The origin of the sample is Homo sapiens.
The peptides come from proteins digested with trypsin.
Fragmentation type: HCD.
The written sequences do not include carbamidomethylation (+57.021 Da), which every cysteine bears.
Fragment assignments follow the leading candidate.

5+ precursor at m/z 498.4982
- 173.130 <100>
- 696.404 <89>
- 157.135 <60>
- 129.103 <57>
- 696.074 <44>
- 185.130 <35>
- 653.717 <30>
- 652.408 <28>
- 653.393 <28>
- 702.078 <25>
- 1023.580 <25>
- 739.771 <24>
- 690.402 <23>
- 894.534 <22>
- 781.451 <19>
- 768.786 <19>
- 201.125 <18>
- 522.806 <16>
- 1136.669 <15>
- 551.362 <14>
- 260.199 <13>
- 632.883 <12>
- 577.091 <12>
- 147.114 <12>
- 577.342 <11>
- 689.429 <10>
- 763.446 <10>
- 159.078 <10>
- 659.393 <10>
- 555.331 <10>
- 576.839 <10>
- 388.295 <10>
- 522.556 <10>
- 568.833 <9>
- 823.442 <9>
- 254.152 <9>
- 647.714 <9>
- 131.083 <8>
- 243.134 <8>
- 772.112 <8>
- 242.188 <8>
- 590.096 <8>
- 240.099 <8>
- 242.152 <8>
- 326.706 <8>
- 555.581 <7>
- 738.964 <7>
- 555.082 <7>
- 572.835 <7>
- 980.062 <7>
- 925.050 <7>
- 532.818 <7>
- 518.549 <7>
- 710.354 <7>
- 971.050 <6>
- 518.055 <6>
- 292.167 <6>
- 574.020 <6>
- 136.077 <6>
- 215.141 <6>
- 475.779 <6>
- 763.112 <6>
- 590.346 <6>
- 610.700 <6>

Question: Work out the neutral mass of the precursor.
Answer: The value is 2487.455 Da, the product of (m/z − 1.00728) and 5.

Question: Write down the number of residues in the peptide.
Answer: 21 amino acid residues.

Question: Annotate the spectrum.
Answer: 147.11 is y1, 260.20 is y2, 388.30 is y3, 551.36 is y4, 652.41 is y5, 326.71 is y5++, 781.45 is y6, 894.53 is y7, 1023.58 is y8, 1136.67 is y9, 568.83 is y9++, 632.88 is y10++, 689.43 is y11++, 738.96 is y12++, 659.39 is y16+++, 702.08 is y17+++, 739.77 is y18+++, 768.79 is y19+++, 185.13 is b2, 129.10 is y1-H2O, 242.19 is y2-H2O, 763.45 is y6-H2O, 980.06 is y16-NH3++, 254.15 is b3-H2O, 157.14 is a2, 136.08 is Imm-Y

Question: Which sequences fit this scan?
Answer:
#1 LASLQQENKVLKIELETYKLK: 0.99

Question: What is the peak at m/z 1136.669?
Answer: The peak at m/z 1136.669 is the ion y9, which here means the last 9 residues (IELETYKLK), charge 1+.

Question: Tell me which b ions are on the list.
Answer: b2.